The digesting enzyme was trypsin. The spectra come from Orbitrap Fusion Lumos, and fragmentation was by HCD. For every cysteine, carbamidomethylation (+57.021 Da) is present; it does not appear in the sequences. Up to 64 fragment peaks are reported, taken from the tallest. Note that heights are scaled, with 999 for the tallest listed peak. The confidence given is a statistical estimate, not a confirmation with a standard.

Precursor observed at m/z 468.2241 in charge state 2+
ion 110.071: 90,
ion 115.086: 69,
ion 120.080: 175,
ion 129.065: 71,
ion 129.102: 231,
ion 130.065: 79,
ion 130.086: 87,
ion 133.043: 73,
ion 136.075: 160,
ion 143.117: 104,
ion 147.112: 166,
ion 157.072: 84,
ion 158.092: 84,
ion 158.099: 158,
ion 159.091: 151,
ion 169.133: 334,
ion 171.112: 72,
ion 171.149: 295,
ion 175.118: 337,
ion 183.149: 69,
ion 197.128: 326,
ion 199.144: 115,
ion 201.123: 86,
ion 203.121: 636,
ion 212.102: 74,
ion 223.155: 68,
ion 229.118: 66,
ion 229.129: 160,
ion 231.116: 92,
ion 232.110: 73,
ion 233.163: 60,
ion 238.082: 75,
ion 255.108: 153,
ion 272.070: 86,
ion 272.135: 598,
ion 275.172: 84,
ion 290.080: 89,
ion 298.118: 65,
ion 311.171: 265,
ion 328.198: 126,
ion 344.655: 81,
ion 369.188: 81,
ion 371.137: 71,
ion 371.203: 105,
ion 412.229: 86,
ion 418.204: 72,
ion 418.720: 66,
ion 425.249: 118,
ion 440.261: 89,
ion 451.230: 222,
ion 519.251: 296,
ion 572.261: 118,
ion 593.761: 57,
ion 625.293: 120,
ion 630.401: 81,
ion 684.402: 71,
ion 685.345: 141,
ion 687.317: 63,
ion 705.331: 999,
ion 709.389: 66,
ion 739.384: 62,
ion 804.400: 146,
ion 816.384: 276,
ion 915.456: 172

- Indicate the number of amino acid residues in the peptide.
  The peptide has 7 residues.

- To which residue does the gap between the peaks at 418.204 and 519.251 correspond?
  The gap amounts to 101.047; the matching residue is threonine (T) at residue mass 101.048.

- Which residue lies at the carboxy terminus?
  R, arginine.

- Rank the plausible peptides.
  MVWTQDR
Certainty: firm
Alternatives: nothing close

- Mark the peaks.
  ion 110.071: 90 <none>,
ion 115.086: 69 <none>,
ion 120.080: 175 <none>,
ion 129.065: 71 <none>,
ion 129.102: 231 <none>,
ion 130.065: 79 <none>,
ion 130.086: 87 <none>,
ion 133.043: 73 <none>,
ion 136.075: 160 <none>,
ion 143.117: 104 <none>,
ion 147.112: 166 <none>,
ion 157.072: 84 <none>,
ion 158.092: 84 <y1-17>,
ion 158.099: 158 <none>,
ion 159.091: 151 <immonium W>,
ion 169.133: 334 <none>,
ion 171.112: 72 <none>,
ion 171.149: 295 <none>,
ion 175.118: 337 <y1>,
ion 183.149: 69 <none>,
ion 197.128: 326 <none>,
ion 199.144: 115 <none>,
ion 201.123: 86 <none>,
ion 203.121: 636 <a2>,
ion 212.102: 74 <none>,
ion 223.155: 68 <none>,
ion 229.118: 66 <none>,
ion 229.129: 160 <none>,
ion 231.116: 92 <b2>,
ion 232.110: 73 <none>,
ion 233.163: 60 <none>,
ion 238.082: 75 <none>,
ion 255.108: 153 <none>,
ion 272.070: 86 <none>,
ion 272.135: 598 <y2-18>,
ion 275.172: 84 <none>,
ion 290.080: 89 <none>,
ion 298.118: 65 <none>,
ion 311.171: 265 <none>,
ion 328.198: 126 <none>,
ion 344.655: 81 <y5-17(2+)>,
ion 369.188: 81 <none>,
ion 371.137: 71 <none>,
ion 371.203: 105 <none>,
ion 412.229: 86 <none>,
ion 418.204: 72 <y3>,
ion 418.720: 66 <none>,
ion 425.249: 118 <none>,
ion 440.261: 89 <none>,
ion 451.230: 222 <none>,
ion 519.251: 296 <y4>,
ion 572.261: 118 <none>,
ion 593.761: 57 <none>,
ion 625.293: 120 <none>,
ion 630.401: 81 <none>,
ion 684.402: 71 <none>,
ion 685.345: 141 <none>,
ion 687.317: 63 <y5-18>,
ion 705.331: 999 <y5>,
ion 709.389: 66 <none>,
ion 739.384: 62 <none>,
ion 804.400: 146 <y6>,
ion 816.384: 276 <none>,
ion 915.456: 172 <none>

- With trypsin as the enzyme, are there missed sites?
  Zero.

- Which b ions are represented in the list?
  b2.

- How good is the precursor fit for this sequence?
  Theoretical m/z 468.2238; mass error +0.6 ppm.